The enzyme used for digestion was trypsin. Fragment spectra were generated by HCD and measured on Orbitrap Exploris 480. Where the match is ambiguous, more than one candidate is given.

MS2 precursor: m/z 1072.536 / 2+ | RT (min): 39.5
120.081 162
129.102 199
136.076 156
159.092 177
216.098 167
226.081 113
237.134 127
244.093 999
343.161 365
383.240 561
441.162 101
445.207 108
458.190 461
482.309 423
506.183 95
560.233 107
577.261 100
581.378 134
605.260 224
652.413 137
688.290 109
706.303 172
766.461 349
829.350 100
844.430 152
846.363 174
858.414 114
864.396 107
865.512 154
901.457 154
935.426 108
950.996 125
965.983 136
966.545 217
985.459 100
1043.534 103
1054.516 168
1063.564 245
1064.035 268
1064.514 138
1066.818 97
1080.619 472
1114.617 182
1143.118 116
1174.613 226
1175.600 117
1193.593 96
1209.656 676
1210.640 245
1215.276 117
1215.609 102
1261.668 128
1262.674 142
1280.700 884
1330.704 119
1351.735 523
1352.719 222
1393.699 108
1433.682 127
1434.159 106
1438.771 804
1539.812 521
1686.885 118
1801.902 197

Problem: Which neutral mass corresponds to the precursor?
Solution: Using (m/z − 1.00728) × 2, the mass is 2143.057 Da.

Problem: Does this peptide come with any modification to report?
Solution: No, there is none to report.

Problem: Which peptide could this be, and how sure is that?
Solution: NEVDFTSAAENTVNAVVHVK - very strong, 99%

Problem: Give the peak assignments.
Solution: 244.093 is b2, 1280.700 is y12, 1438.771 is y14, 1209.656 is y11, 383.240 is y3, 1351.735 is y13, 1539.812 is y15, 1080.619 is y10, 458.190 is b4, 482.309 is y4, 343.161 is b3, 766.461 is y7, 1064.035 is precursor-NH3++, 605.260 is b5, 129.102 is y1-H2O, 1801.902 is y17, 846.363 is b8-H2O, 706.303 is b6, 216.098 is a2, 120.081 is imm(F), 901.457 is y17++, 865.512 is y8, 1262.674 is y12-H2O, 652.413 is y6, 581.378 is y5, 237.134 is internal VH, 950.996 is y18++, 1686.885 is y16, 226.081 is b2-H2O, 688.290 is b6-H2O, 935.426 is b9, 441.162 is b4-NH3, 577.261 is a5

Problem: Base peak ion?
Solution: It is b2 at m/z 244.093: the first 2 residues (NE), charge 1+.

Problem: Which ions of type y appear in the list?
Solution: y3, y4, y5, y6, y7, y8, y10, y11, y12, y13, y14, y15, y16, y17 and y18.